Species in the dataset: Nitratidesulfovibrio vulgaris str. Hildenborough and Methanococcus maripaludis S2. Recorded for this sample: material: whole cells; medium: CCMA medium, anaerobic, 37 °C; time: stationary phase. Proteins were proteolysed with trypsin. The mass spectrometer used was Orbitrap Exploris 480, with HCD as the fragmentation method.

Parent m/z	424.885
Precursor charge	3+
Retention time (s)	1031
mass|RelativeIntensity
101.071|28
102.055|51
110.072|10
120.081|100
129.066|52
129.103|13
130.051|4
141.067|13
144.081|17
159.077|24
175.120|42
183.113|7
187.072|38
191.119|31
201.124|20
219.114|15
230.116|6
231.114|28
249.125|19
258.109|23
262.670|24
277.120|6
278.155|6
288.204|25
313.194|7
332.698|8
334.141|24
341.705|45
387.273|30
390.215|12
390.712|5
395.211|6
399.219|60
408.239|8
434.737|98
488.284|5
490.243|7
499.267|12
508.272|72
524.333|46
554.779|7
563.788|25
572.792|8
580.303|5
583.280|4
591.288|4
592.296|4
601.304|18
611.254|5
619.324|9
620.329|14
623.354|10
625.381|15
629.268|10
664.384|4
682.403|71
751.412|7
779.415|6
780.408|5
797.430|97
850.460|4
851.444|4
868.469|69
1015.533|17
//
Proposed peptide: AGEFADGTHVLR
Probability: 0.99
PTMs: none | Molecular formula: C55H85N17O18 | Calculated mass: 1271.6258 Da | Cleavages seen: 11 of 11 | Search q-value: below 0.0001 | Protein match: Glutamine--tRNA ligase (glnS, Q727A5) | Position in protein: 174-185 | Order taken from the database: none
Fragment assignments:
  101.07 a2
  102.06 immonium E
  110.07 immonium H
  120.08 immonium F
  129.07 b2
  141.07 GT-18 internal
  159.08 GT internal
  175.12 y1
  187.07 GE internal
  191.12 FA-28 internal
  219.11 FA internal
  230.12 a3
  249.13 EF-28 internal
  258.11 b3
  262.67 y4^2
  277.12 EF internal
  288.20 y2
  313.19 y5^2
  332.70 y6-18^2
  334.14 GEF internal
  341.71 y6^2
  387.27 y3
  390.22 y7-18^2
  399.22 y7^2
  434.74 y8^2
  499.27 y9-18^2
  508.27 y9^2
  524.33 y4
  563.79 y10-18^2
  572.79 y10^2
  592.30 y11-18^2
  601.30 y11^2
  625.38 y5
  682.40 y6
  779.42 y7-18
  780.41 y7-17
  797.43 y7
  850.46 y8-18
  851.44 y8-17
  868.47 y8
  1015.53 y9